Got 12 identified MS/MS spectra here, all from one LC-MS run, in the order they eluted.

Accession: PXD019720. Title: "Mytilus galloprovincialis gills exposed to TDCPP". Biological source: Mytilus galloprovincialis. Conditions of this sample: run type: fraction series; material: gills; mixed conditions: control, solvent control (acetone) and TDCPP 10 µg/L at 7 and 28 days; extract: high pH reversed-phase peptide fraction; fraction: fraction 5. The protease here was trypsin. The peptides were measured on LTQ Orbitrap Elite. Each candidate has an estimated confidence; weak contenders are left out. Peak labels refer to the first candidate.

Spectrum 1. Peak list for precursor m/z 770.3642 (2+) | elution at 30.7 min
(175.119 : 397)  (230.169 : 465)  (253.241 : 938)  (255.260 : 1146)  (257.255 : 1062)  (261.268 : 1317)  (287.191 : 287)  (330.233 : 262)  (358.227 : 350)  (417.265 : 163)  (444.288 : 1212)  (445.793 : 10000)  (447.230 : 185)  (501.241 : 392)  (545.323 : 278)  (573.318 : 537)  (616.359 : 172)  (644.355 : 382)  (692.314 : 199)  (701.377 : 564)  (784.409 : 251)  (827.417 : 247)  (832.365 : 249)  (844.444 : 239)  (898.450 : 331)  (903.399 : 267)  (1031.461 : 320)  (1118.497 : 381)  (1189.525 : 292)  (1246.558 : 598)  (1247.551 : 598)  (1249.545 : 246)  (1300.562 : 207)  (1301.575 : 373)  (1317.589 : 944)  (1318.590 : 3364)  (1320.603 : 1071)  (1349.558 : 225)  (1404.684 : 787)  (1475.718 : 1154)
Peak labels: 1246.558 b(11)-H2O+, 1247.551 b(11)-H2O+ 13C, 701.377 b(6)+, 573.318 b(4)+, 230.169 cleaved tag, 175.119 y(1)+, 644.355 b(5)+, 1118.497 y(11)-CH4SO+, 358.227 b(2)+, 898.450 b(8)-CH4SO+, 1031.461 y(10)-CH4SO+, 287.191 b(1)+, 545.323 a(4)+, 330.233 a(2)+, 784.409 b(7)-CH4SO+, 692.314 y(6)+, 447.230 y(4)+, 616.359 a(5)+, 417.265 a(3)+
Candidate sequences:
- (tmt)-GASQAGM(ox)NMGNTR (prob. 85%)
Residues whose order the peaks leave open: S3-Q4, N8-M9, G10-T12

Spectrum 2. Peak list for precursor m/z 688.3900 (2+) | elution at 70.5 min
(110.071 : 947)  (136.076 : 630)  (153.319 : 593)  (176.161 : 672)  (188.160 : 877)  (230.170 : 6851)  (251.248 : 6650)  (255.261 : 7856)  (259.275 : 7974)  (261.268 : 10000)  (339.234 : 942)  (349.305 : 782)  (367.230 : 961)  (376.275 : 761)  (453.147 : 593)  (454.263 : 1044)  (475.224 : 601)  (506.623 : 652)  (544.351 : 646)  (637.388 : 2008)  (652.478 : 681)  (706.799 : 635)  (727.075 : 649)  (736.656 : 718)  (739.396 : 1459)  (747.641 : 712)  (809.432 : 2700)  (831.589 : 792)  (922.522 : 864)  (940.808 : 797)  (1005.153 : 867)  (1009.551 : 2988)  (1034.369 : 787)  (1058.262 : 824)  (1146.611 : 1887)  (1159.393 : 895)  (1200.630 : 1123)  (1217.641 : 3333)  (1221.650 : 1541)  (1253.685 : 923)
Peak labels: 230.170 cleaved tag, 1009.551 y(7)+, 809.432 y(5)+, 637.388 y(3)+, 739.396 b(5)+, 454.263 b(2)+, 367.230 b(1)+, 110.071 immonium H, 339.234 a(1)+, 922.522 y(6)+, 376.275 y(1)+
Candidate sequences:
- (tmt)-HSIGDFNK(tmt) (prob. 98%)
Residues whose order the peaks leave open: G4-D5, F6-N7

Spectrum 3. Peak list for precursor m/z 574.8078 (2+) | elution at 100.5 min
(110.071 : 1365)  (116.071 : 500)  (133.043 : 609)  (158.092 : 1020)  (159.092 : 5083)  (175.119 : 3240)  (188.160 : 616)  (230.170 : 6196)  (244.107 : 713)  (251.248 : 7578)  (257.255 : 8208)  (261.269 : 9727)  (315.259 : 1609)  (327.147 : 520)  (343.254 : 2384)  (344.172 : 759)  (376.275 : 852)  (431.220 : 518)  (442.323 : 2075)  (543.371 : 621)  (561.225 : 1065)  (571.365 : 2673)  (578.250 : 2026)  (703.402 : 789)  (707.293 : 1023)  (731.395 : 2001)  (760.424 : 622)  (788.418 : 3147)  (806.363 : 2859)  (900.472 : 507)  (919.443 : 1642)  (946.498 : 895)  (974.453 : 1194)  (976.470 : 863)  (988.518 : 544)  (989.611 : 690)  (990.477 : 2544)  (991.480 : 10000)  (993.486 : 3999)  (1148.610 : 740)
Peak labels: 230.170 cleaved tag, 159.092 immonium W, 175.119 y(1)+, 788.418 b(5)+, 806.363 y(6)+, 571.365 b(3)+, 343.254 b(1)+, 442.323 b(2)+, 578.250 y(4)+, 731.395 b(4)+, 315.259 a(1)+, 561.225 y(4)-NH3+, 707.293 y(5)+, 158.092 y(1)-NH3+, 703.402 a(4)+, 344.172 y(2)-NH3+, 1148.610 parent+, 760.424 a(5)+, 543.371 a(3)+, 133.043 immonium C(cam)
Candidate sequences:
- (tmt)-LVEC(cam)GWR (prob. 99%)
Residues whose order the peaks leave open: none

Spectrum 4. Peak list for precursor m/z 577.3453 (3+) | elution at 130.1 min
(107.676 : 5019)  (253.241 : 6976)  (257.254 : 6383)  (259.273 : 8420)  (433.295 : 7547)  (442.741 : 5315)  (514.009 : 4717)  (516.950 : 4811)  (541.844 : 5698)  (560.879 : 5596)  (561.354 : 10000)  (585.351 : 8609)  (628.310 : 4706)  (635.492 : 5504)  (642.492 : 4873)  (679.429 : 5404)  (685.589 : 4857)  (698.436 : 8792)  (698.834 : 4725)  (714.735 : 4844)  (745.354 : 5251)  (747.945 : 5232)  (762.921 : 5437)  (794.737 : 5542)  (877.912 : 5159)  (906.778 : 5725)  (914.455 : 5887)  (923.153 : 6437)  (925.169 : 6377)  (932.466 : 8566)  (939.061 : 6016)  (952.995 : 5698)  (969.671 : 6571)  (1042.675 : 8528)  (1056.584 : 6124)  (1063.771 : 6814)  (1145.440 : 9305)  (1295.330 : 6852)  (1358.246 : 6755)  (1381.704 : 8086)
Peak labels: 561.354 y(3)+, 698.436 b(4)+, 585.351 b(3)+, 433.295 y(2)+, 1056.584 b(7)+
Candidate sequences:
- (tmt)-QNILTQELQGK(tmt) (prob. 99%)
Residues whose order the peaks leave open: Q1-I3, T5-E7, G10-K11

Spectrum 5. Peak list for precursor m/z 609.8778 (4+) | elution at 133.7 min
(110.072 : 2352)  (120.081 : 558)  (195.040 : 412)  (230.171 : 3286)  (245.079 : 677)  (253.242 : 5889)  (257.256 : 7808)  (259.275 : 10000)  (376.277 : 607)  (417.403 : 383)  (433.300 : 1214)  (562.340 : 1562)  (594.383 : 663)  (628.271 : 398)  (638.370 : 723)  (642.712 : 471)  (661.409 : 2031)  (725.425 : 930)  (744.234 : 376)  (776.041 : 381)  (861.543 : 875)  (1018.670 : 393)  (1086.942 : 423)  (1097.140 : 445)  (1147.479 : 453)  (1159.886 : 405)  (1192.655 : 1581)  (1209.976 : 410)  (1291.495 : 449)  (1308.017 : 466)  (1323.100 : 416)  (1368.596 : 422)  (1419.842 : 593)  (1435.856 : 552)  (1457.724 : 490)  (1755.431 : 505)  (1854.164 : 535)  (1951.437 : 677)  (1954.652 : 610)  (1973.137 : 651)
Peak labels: 230.171 cleaved tag, 661.409 y(4)+, 1192.655 b(6)+, 562.340 y(3)+, 433.300 y(2)+, 376.277 y(1)+, 120.081 immonium F, 1018.670 y(5)+
Candidate sequences:
- (tmt)-K(tmt)DVDFELIK(tmt)VEGK(tmt) (prob. 99%)
Residues whose order the peaks leave open: K1-E6

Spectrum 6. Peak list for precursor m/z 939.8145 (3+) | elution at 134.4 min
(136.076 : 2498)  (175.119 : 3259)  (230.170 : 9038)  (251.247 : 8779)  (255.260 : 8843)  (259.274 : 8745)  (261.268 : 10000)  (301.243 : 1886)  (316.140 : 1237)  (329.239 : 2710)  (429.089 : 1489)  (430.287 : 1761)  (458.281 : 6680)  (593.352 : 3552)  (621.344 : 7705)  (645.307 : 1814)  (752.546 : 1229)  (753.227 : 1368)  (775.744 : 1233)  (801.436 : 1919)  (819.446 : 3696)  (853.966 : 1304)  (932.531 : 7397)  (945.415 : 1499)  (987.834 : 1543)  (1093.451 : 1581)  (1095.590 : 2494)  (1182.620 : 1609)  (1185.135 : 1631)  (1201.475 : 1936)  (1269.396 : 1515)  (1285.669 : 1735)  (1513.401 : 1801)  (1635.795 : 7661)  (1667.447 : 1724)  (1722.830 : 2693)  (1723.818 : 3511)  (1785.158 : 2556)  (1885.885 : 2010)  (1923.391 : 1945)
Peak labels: 230.170 cleaved tag, 621.344 b(3)+, 1635.795 y(11)+, 932.531 b(6)+, 458.281 b(2)+, 819.446 b(5)+, 593.352 a(3)+, 175.119 y(1)+, 329.239 b(1)+, 1722.830 y(12)+, 136.076 immonium Y, 1095.590 b(7)+, 1885.885 y(13)+, 801.436 b(5)-H2O+, 301.243 a(1)+, 430.287 a(2)+, 1182.620 b(8)+
Candidate sequences:
- (tmt)-VEYPTLYSPDNEK(tmt)FNC(cam)VQR (prob. 90%)
Residues whose order the peaks leave open: P4-T5, P9-Q18

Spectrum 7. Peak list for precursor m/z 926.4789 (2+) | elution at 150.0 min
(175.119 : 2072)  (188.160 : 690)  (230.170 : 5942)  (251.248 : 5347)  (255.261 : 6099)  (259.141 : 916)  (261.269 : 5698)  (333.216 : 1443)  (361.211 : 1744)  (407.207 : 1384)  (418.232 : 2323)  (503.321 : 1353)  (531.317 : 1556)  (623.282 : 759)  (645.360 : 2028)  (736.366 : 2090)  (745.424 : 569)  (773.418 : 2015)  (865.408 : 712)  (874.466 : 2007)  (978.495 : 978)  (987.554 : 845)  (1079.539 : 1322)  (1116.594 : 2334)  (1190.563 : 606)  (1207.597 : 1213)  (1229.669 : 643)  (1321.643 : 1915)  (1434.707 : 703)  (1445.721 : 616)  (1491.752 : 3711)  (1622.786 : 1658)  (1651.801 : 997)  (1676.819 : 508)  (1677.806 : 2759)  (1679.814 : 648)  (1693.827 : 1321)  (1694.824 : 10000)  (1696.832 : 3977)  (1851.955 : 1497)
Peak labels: 230.170 cleaved tag, 1491.752 y(13)+, 1116.594 b(8)+, 418.232 b(2)+, 736.366 y(6)+, 175.119 y(1)+, 645.360 b(4)+, 773.418 b(5)+, 874.466 b(6)+, 1321.643 y(11)+, 361.211 b(1)+, 531.317 b(3)+, 1851.955 parent+, 333.216 a(1)+, 407.207 y(3)+, 503.321 a(3)+, 1079.539 y(9)+, 1207.597 y(10)+, 978.495 y(8)+, 259.141 y(2)-NH3+, 987.554 b(7)+, 623.282 y(5)+, 865.408 y(7)+, 1229.669 b(9)+, 1190.563 y(10)-NH3+, 745.424 a(5)+
Candidate sequences:
- (tmt)-MGLNQTLELSEMTR (prob. 99%)
Residues whose order the peaks leave open: S10-E11, M12-T13

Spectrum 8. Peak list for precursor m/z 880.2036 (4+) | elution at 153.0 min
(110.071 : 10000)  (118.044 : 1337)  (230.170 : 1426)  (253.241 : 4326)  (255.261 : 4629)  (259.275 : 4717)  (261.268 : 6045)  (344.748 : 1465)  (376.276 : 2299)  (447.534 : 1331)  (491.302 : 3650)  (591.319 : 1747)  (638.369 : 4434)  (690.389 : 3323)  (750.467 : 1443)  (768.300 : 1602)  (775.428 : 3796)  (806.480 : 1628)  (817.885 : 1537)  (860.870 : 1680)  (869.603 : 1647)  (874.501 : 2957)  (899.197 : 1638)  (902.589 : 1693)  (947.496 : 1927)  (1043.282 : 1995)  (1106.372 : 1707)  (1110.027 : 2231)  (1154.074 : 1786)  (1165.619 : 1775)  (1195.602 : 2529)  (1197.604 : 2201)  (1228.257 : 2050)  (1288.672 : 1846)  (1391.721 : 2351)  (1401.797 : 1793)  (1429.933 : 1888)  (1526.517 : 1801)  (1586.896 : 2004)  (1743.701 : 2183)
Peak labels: 110.071 immonium H, 638.369 y(3)+, 775.428 y(4)+, 491.302 y(2)+, 690.389 b(4)+, 874.501 y(5)+, 1195.602 b(9)+, 1391.721 b(11)-H2O+, 376.276 y(1)+, 1288.672 y(9)+, 591.319 b(3)+, 230.170 cleaved tag
Candidate sequences:
- (tmt)-SHHVAFSAELTHPIENMVADEVVHFDK(tmt) (prob. 90%)
Residues whose order the peaks leave open: S1-H3, A5-E9, L10-V18, A19-V22

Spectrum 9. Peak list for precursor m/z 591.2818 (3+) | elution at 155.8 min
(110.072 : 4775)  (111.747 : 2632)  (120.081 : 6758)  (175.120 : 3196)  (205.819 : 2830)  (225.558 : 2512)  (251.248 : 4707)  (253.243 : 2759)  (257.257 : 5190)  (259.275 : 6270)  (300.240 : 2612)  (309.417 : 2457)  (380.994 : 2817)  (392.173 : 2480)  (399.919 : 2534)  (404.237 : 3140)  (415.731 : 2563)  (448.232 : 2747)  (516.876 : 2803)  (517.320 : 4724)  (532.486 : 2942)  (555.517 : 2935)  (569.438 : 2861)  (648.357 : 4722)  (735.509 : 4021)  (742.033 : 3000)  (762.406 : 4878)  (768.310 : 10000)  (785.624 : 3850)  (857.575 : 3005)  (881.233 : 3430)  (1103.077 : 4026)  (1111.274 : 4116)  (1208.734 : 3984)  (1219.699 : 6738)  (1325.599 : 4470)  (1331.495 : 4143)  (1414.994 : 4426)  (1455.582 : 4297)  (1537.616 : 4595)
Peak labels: 768.310 y(6)+, 120.081 immonium F, 762.406 b(5)+, 517.320 b(3)+, 648.357 b(4)+, 175.120 y(1)+, 404.237 b(2)+, 392.173 y(3)+
Candidate sequences:
- (tmt)-SSLMNEIFNDGC(cam)R (prob. 99%)
Residues whose order the peaks leave open: S1-S2, E6-I7, F8-D10, G11-C12

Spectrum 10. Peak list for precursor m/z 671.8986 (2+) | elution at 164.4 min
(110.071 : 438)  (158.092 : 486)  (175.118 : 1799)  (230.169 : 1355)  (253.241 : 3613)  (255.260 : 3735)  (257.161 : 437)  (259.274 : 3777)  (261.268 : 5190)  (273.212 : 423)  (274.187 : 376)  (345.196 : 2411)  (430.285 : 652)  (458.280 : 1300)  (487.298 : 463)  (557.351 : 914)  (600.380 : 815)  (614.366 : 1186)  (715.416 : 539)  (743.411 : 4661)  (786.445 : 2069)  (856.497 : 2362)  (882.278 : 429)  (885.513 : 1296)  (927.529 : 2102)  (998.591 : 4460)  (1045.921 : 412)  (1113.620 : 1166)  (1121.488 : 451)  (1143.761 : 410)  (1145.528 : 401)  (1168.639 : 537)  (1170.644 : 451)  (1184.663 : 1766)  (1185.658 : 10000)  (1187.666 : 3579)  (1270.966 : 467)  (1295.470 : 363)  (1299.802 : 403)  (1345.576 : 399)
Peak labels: 743.411 b(5)+, 345.196 b(1)+, 856.497 b(6)+, 927.529 b(7)+, 786.445 y(8)+, 175.118 y(1)+, 230.169 cleaved tag, 458.280 b(2)+, 885.513 y(9)+, 614.366 b(4)+, 557.351 b(3)+, 600.380 y(6)+, 430.285 a(2)+, 715.416 a(5)+, 158.092 y(1)-NH3+, 487.298 y(5)+, 257.161 y(2)-NH3+, 274.187 y(2)+
Candidate sequences:
- (tmt)-DLVGELAAAVR (prob. 99%)
Residues whose order the peaks leave open: none

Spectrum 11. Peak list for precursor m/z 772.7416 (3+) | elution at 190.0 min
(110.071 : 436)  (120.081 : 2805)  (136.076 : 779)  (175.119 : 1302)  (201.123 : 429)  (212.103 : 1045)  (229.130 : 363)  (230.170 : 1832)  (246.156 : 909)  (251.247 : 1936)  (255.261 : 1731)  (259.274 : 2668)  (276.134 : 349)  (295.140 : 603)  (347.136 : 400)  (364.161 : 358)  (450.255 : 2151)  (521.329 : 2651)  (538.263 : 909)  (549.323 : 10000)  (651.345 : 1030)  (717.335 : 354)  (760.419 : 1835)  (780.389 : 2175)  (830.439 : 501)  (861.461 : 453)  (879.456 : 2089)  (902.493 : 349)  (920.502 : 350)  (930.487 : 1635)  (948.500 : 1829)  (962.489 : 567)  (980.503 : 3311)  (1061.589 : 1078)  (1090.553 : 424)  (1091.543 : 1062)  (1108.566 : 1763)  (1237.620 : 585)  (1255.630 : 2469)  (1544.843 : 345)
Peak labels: 549.323 b(3)+, 980.503 y(8)+, 120.081 immonium F, 521.329 a(3)+, 1255.630 y(10)+, 780.389 y(6)+, 450.255 b(2)+, 879.456 y(7)+, 760.419 b(5)+, 230.170 cleaved tag, 948.500 b(7)+, 1108.566 y(9)+, 930.487 b(7)-H2O+, 175.119 y(1)+, 1061.589 b(8)+, 1091.543 y(9)-NH3+, 212.103 internal-PN, 651.345 y(5)+, 538.263 y(4)+, 246.156 y(2)+, 136.076 immonium Y, 1237.620 y(10)-H2O+, 962.489 y(17)++, 861.461 b(6)+, 201.123 internal-SL, 1090.553 y(9)-H2O+, 229.130 y(2)-NH3+, 920.502 a(7)+, 276.134 internal-FQ
Candidate sequences:
- (tmt)-YGVPNTSLFQTVELYEAR (prob. 99%)
Residues whose order the peaks leave open: P4-N5, Y15-E16

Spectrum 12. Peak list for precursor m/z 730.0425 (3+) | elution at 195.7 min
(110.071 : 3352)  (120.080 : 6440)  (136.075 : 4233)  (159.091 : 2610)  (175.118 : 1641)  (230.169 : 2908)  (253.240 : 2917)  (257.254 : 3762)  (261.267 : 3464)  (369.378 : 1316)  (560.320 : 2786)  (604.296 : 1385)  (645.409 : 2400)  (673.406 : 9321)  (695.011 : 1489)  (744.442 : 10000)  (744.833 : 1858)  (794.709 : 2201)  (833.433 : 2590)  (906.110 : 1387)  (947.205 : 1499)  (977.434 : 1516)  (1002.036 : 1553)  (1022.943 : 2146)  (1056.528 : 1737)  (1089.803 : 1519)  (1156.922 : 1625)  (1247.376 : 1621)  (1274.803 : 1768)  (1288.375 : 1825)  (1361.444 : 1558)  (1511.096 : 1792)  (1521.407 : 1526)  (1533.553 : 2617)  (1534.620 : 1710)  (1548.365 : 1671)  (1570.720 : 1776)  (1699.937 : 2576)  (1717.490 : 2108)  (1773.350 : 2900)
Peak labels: 744.442 b(6)+, 673.406 b(5)+, 120.080 immonium F, 136.075 immonium Y, 230.169 cleaved tag, 560.320 b(4)+, 159.091 immonium W, 833.433 y(7)+, 645.409 a(5)+, 175.118 y(1)+
Candidate sequences:
- (tmt)-SVSGLAFYDWDTTELVR (prob. 90%)
Residues whose order the peaks leave open: S1-G4, F7-W10, D11-V16